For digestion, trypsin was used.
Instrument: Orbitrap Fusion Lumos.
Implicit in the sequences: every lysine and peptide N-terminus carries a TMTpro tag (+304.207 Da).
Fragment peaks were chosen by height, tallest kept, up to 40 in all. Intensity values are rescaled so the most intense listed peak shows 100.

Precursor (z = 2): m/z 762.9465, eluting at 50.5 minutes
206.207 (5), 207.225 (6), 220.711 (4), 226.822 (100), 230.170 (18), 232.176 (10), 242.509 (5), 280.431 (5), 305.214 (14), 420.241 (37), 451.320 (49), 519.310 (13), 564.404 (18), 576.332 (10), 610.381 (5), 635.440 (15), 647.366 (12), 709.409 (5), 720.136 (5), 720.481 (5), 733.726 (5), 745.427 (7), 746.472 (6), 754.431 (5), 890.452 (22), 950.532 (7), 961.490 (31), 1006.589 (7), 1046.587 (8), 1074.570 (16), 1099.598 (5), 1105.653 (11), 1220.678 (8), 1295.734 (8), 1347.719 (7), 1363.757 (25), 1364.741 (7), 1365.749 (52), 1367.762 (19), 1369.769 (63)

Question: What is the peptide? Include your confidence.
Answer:
#1 DVGADQALK (99%)

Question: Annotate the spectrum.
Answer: 451.320 (y1), 420.241 (b1), 961.490 (b7), 890.452 (b6), 564.404 (y2), 1074.570 (b8), 635.440 (y3), 305.214 (intact tag), 519.310 (b2), 647.366 (b4), 1105.653 (y8), 576.332 (b3), 1006.589 (y7), 746.472 (y4-NH3), 754.431 (precursor-NH3 2+)

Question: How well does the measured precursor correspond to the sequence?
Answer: m/z calculated: 762.9475. Resulting error: -1.3 ppm.

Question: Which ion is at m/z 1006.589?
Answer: Assignment for m/z 1006.589: y7, i.e. the last 7 residues (GADQALK), charge 1+.